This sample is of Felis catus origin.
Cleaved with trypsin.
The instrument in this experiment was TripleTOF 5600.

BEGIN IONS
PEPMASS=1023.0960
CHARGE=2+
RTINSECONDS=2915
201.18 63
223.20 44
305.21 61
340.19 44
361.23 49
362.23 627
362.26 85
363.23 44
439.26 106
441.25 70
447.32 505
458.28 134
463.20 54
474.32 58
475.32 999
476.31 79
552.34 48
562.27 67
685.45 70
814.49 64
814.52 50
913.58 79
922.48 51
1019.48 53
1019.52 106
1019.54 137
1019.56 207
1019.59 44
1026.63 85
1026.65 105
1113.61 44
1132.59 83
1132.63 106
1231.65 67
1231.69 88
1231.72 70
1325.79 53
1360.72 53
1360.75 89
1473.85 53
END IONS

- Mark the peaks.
  cleaved tag = 305.21 | int PIEV = 439.26 | y4-NH3 = 441.25 | a2 = 447.32 | y4 = 458.28 | int PMAY = 463.20 | b2 = 475.32 | int PIEVI = 552.34 | int PMAYV = 562.27 | b4 = 685.45 | b5 = 814.49 | b6 = 913.58 | y8 = 922.48 | y9 = 1019.54 | b7 = 1026.65 | y10 = 1132.63 | y11 = 1231.69 | b10 = 1325.79 | y12 = 1360.72

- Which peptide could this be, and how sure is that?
  [iTRAQ8plex]-GIPIEVIPMAYVPVSR [very high]

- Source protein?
  ribose-5-phosphate isomerase (RPIA, A0ABI7W089), residues 212 to 227.